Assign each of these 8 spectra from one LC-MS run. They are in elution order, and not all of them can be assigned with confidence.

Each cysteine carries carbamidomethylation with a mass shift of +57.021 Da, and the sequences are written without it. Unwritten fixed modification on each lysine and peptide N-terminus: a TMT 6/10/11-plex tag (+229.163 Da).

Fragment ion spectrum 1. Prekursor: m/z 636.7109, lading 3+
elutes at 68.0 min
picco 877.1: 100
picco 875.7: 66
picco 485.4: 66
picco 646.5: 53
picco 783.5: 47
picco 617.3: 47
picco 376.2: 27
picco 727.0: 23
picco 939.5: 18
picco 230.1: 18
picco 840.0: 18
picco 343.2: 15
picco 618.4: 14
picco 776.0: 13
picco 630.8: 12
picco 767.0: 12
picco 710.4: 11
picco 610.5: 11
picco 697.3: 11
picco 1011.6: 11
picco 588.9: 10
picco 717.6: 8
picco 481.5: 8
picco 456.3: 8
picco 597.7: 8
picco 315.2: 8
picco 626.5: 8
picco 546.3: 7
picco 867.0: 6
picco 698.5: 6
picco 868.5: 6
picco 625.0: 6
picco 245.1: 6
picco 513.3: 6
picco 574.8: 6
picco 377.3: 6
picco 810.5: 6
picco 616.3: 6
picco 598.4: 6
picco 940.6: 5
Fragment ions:
  245.1 y2++
  315.2 a1
  343.2 b1
  376.2 y1
  377.3 y1 isotope
  456.3 b2
  485.4 y7++ or a3
  513.3 b3
  546.3 y3
  598.4 a4
  617.3 y4
  618.4 y4 isotope
  626.5 b4
  630.8 p-H2O+++
  646.5 b10++
  710.4 b12++
  727.0 y12++
  767.0 b13++
  783.5 y13++
  810.5 b6
  939.5 b7
  940.6 b7 isotope
Plausible peptides:
1. ILGLAIESQDAGIK + a sodium ion in place of a proton (+21.982 Da) (site open) (0.90)
Organism: Homo sapiens

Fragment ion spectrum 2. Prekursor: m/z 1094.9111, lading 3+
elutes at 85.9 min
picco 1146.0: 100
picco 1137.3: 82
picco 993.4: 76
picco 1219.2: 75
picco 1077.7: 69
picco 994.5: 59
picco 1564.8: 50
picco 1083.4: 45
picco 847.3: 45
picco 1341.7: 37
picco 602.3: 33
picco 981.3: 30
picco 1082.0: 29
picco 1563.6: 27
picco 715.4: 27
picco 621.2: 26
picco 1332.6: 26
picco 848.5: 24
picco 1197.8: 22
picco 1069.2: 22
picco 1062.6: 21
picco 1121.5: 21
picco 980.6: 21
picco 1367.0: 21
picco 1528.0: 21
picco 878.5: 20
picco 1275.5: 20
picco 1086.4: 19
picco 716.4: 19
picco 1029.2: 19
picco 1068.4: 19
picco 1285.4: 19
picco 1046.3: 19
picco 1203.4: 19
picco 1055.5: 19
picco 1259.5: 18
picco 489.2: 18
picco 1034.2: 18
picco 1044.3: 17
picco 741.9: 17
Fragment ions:
  489.2 b3
  602.3 b4
  621.2 y4
  715.4 b5
  847.3 y6
  848.5 y6 isotope
  878.5 b6
  993.4 b7
  994.5 b7 isotope
  1082.0 y19++
  1121.5 b8
  1146.0 y20++
  1203.4 y21++
  1275.5 b22++ or y22-H2O++
  1332.6 y11
  1341.7 y23++
Plausible peptides:
1. SATLLYDQPLQVFTGSSSSSDLISGTK plus a sodium ion in place of a proton (+21.982 Da), site not determined (0.40)
2. something else (0.60)

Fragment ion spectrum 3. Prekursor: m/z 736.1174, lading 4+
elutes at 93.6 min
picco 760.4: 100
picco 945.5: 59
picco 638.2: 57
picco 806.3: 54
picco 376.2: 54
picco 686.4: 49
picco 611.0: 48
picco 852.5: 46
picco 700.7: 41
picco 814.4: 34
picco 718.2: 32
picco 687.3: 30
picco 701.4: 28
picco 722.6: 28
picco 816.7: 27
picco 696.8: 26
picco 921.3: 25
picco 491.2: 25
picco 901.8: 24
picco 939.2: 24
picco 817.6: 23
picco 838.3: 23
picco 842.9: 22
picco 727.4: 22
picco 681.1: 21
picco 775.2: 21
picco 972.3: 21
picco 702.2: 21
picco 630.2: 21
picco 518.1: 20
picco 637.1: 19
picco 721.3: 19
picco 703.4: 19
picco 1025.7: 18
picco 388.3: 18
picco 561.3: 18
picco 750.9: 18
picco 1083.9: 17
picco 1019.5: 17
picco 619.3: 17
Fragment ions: nothing assigned
Plausible peptides: unidentified

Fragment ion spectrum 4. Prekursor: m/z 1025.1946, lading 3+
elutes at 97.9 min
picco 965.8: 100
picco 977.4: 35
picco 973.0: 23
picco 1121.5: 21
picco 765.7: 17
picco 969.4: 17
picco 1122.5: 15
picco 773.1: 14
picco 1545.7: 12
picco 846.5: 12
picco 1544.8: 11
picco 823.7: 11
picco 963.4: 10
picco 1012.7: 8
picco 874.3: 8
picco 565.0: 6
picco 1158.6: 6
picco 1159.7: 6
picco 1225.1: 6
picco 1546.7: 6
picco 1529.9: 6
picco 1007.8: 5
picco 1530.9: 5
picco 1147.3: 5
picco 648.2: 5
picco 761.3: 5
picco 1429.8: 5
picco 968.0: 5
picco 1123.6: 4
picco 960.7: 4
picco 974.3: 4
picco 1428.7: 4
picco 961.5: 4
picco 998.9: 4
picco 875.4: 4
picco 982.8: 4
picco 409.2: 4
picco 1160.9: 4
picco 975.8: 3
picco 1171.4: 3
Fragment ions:
  648.2 y5
  761.3 b5
  765.7 b12++
  773.1 y13++
  823.7 y14++
  846.5 a6
  874.3 b6
  875.4 b6 isotope
  968.0 y17-H2O++
  977.4 y17++
  1121.5 b8
  1122.5 b8 isotope
  1428.7 b11
  1529.9 b12
  1530.9 b12 isotope
  1544.8 y13
  1545.7 y13 isotope
Plausible peptides:
1. TAYPVISCPPLTPDWGVQDVWSSLR (0.90)
Mass error: +1.2 ppm
Backbone bonds with an ion: 6 of 24
Organism: Homo sapiens

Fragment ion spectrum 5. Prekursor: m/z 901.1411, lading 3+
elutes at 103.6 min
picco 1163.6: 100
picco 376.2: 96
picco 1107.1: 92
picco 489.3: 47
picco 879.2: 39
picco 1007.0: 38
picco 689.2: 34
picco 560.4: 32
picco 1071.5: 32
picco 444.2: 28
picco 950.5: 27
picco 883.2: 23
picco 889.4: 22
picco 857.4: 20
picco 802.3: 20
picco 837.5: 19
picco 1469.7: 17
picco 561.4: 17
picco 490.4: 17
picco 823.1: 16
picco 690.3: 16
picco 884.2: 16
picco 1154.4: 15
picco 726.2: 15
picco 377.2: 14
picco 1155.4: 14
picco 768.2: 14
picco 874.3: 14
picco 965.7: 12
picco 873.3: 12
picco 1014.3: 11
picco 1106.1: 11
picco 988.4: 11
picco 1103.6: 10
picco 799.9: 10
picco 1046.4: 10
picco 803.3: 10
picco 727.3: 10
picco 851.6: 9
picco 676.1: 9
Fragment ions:
  376.2 y1
  377.2 y1 isotope
  444.2 b2
  489.3 y2
  490.4 y2 isotope
  560.4 y3
  689.2 y4
  690.3 y4 isotope
  726.2 b11-H2O++
  802.3 y5 or b5-NH3
  857.4 b13++
  950.5 b14++
  988.4 y6
  1007.0 b15++
  1071.5 b16++
  1107.1 b17++
  1154.4 b8 or b18-H2O++
  1163.6 b18++
  1469.7 b11
Plausible peptides:
1. TIPDYTSFN(deam)TVDEWLEAIK (0.80)
2. something else (0.20)

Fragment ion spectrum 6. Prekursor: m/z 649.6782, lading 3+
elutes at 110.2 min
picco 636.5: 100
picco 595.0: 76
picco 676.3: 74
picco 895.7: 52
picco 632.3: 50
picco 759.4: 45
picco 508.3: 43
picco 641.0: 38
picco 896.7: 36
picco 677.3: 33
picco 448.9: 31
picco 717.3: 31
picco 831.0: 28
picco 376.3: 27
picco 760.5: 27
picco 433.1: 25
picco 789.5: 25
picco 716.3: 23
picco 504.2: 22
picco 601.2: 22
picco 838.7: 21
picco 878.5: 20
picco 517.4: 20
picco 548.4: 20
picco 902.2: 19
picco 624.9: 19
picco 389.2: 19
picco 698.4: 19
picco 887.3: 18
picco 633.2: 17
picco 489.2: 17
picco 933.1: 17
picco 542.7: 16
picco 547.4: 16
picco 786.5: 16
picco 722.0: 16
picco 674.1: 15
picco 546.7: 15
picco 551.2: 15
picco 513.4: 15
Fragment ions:
  448.9 y7++
  513.4 y8++
  517.4 b7-H2O++
  547.4 b3
  595.0 b8++
  636.5 y10++
  676.3 b4
  677.3 b4 isotope
  759.4 y6
  760.5 y6 isotope
  831.0 y13++
  838.7 b12++
  887.3 b13++
Plausible peptides:
1. GFLEFVEDFIQVPR, carrying a sodium ion in place of a proton (+21.982 Da) at an undetermined site (0.35)
2. something else (0.65)

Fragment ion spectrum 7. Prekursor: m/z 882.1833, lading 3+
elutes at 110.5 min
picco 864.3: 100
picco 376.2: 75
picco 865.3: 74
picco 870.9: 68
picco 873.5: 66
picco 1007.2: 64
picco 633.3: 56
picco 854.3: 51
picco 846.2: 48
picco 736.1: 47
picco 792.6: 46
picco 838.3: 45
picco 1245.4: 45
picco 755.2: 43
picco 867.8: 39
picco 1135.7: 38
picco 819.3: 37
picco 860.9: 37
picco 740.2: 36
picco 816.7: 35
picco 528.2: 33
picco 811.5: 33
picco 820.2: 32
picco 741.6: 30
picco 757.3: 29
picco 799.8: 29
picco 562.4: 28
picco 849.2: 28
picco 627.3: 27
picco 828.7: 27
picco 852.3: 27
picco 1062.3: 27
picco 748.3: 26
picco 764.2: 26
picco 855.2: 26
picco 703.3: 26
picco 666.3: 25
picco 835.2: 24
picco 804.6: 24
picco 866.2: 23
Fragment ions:
  376.2 y1
  528.2 b3
  627.3 b4
  633.3 y3
  740.2 b5
  748.3 y4
  819.3 y5
  838.3 b14++
  846.2 y13++
Plausible peptides:
1. GLQVLLTPVLANILEADQEK and a sodium ion in place of a proton (+21.982 Da), position not fixed by the fragments (0.40)
2. something else (0.60)

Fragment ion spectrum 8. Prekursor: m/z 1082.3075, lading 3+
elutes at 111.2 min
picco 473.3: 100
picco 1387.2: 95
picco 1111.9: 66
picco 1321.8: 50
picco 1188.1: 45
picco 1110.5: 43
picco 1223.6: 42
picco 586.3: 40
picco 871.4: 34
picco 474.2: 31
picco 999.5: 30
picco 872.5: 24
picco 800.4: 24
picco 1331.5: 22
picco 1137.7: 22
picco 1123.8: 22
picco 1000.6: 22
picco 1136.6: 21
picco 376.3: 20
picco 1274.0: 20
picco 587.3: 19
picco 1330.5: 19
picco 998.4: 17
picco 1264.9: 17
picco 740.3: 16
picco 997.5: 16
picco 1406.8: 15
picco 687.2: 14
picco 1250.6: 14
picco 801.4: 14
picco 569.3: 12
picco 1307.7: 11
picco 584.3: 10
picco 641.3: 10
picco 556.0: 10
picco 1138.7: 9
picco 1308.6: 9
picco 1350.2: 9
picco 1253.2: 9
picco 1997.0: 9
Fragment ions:
  376.3 y1
  473.3 y2
  474.2 y2 isotope
  556.0 b9++
  569.3 y3-NH3 or y8++
  584.3 b4
  586.3 y3
  587.3 y3 isotope
  641.3 b5
  740.3 b6
  800.4 y5
  801.4 y5 isotope
  871.4 y6
  872.5 y6 isotope
  997.5 b8
  998.4 b17++
  1110.5 b9
  1137.7 y8
  1138.7 y8 isotope
  1188.1 b20++
  1223.6 b21++
  1250.6 y9
  1253.2 y20++
  1274.0 b22++
  1330.5 b23++
  1331.5 y22++
  1387.2 b24++
Plausible peptides:
1. ALGLGVEQLPVVFEDVVLHQ(deam)ATILPK (0.60)
2. ALGLGVEQ(deam)LPVVFEDVVLHQATILPK (0.20)
3. something else (0.20)

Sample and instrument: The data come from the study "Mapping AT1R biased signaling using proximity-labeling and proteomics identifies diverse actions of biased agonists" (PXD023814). The sample is from Homo sapiens. Sample details: material: cells (streptavidin-enriched proximity-labeled proteins); genotype: doxycycline-inducible AT1R-APEX overexpression; extract: biotin-streptavidin enrichment; method: TMT multiplexed labeling, Orbitrap. Digestion protease: trypsin. MS/MS fragmentation: CID. Expect fragment mass errors of up to 0.5 m/z.